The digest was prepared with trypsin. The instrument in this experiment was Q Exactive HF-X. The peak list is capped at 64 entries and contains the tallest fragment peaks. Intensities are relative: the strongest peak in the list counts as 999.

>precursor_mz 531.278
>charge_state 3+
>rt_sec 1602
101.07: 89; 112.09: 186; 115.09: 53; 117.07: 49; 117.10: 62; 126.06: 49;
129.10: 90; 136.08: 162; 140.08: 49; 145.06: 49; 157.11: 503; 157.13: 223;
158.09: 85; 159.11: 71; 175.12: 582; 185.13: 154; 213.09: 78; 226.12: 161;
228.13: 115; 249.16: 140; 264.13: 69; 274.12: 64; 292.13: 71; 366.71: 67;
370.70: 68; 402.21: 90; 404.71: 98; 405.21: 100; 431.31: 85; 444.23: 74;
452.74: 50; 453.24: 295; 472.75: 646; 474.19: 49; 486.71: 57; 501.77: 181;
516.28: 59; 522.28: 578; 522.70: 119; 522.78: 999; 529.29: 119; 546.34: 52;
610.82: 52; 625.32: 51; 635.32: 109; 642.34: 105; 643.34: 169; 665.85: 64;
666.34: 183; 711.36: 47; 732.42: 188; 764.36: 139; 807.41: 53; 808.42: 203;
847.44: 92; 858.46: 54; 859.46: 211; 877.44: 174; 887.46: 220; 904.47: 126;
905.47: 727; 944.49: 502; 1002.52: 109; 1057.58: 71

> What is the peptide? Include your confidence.
GSVQYLPDWDKKR (0.99)

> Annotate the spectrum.
  101.07 Imm-Q
  112.09 Imm-R-NH3
  117.07 a2+
  136.08 Imm-Y
  145.06 b2+
  157.11 y1-H2O+
  158.09 y1-NH3+
  175.12 y1+
  226.12 b3-H2O+
  366.71 y5++
  405.21 internal-QYL
  431.31 y3+
  472.75 y7++
  529.29 y8++
  546.34 y4+
  610.82 y9++
  665.85 y10-H2O++
  666.34 y10-NH3++
  732.42 y5+
  847.44 y6+
  944.49 y7+
  1057.58 y8+

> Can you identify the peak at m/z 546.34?
Ion: y4+. m/z: 546.34. Corresponds to the last 4 residues (DKKR), charge 1+.

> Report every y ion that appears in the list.
y1, y3, y4, y5, y6, y7, y8 and y9.

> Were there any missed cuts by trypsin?
2, on the C-terminal side of K11 and K12.

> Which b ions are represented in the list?
b2.